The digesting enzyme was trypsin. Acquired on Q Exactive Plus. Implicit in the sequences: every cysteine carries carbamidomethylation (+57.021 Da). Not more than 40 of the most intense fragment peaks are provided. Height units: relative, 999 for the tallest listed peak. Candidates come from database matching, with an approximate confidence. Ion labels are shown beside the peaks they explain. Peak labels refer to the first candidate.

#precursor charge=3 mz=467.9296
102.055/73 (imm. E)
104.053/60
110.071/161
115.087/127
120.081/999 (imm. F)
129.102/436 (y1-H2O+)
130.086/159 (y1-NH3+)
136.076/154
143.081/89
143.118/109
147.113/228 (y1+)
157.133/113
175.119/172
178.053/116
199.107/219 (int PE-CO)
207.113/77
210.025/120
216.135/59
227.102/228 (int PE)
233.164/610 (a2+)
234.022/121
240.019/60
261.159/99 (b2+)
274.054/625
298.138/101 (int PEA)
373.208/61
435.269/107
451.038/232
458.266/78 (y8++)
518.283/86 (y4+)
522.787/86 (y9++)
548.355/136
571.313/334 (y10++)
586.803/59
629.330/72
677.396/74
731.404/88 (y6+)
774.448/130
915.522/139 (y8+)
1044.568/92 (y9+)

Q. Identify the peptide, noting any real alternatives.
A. FIPEAIGREIEK
Probability correct: 0.99

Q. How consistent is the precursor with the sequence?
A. Theoretical m/z 467.9294; mass error +0.4 ppm.